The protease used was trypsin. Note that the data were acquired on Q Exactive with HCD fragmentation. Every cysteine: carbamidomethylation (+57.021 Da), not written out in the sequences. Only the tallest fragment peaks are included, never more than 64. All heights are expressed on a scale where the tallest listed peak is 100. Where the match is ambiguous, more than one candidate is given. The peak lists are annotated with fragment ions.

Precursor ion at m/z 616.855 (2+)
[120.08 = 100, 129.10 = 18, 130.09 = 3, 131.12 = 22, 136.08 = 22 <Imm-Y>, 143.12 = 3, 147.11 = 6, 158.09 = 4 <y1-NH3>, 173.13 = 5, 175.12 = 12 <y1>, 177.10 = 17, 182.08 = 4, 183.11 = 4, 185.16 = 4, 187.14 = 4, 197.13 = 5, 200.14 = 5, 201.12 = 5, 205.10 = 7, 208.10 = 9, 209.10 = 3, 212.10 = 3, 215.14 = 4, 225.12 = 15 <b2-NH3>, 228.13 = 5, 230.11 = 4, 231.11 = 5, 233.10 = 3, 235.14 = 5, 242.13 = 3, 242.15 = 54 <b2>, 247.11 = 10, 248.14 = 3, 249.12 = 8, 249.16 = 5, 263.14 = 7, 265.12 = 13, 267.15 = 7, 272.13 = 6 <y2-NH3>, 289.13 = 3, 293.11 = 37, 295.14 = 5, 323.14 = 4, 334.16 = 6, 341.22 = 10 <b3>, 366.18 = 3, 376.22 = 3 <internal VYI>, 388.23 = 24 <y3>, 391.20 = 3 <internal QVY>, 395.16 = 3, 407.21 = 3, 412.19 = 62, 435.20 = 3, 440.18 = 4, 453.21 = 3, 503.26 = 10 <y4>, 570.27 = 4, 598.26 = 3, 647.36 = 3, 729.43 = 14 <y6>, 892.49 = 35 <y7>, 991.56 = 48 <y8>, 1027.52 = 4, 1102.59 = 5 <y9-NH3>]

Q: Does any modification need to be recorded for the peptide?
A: No modifications to list.

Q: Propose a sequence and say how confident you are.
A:
1. IQVYILDVNR (firm, 99%)